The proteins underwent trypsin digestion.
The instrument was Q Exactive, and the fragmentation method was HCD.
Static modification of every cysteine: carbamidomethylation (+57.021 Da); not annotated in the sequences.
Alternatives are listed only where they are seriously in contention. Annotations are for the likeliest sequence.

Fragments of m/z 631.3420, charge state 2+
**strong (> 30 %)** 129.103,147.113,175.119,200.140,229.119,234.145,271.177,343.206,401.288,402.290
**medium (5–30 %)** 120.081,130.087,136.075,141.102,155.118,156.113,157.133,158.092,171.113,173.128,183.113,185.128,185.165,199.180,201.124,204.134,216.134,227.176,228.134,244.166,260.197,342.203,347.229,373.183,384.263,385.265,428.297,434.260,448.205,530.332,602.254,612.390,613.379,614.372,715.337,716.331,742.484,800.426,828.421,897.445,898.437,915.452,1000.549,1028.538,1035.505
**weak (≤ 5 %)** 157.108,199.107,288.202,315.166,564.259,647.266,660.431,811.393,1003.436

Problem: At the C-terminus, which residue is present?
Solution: That is lysine (K).

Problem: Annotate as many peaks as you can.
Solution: 147.113 y1 +K, 234.145 y2 +S, 347.229 y3 +L, 434.260 y4 +S, 660.431 y6 +LI, 373.183 b3 +RTD, 602.254 b5 +ND, 715.337 b6 +L, 828.421 b7 +I, 915.452 b8 +S, 1028.538 b9 +L, 129.103 y1-H2O, 130.087 y1-NH3, 216.134 y2-H2O, 811.393 b7-NH3, 897.445 b8-H2O, 800.426 a7, 1000.549 a9, 342.203 int DLI

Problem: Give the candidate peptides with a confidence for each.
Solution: RTDNDLISLSK
Chance of being right: 0.99

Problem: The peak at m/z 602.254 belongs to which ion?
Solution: Peak at m/z 602.254, assigned b5: the first 5 residues (RTDND), charge 1+.